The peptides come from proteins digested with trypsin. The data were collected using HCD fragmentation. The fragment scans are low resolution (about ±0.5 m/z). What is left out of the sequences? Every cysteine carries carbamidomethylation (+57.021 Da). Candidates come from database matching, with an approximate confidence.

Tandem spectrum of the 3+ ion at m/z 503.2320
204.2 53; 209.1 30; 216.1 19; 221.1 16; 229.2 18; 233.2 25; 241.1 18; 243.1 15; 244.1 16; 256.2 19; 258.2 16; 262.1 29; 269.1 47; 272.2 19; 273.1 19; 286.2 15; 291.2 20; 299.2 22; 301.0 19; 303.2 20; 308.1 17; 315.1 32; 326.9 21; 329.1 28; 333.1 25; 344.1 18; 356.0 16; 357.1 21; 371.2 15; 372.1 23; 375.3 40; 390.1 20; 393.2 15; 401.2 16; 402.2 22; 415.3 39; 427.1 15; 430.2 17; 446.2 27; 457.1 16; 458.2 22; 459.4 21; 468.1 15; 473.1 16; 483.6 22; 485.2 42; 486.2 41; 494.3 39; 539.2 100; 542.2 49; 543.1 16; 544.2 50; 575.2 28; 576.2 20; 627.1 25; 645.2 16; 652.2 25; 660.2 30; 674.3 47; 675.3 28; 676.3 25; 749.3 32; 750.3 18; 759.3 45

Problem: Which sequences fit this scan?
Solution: AHGYDTNPIGGYDK [0.99]

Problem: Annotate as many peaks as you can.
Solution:
- b2, 209.1
- y2-H2O, 244.1
- y2, 262.1
- y7++, 375.3
- a4, 401.2
- b9++, 485.2
- y5, 539.2
- b11++, 542.2
- b5, 544.2
- b6, 645.2
- y6, 652.2
- y7, 749.3
- y7 M+1, 750.3
- b7, 759.3

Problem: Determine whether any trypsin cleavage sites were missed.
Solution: No, none.

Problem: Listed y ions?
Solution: y2, y5, y6 and y7.

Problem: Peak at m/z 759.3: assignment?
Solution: The ion b7 accounts for m/z 759.3: the first 7 residues (AHGYDTN), charge 1+.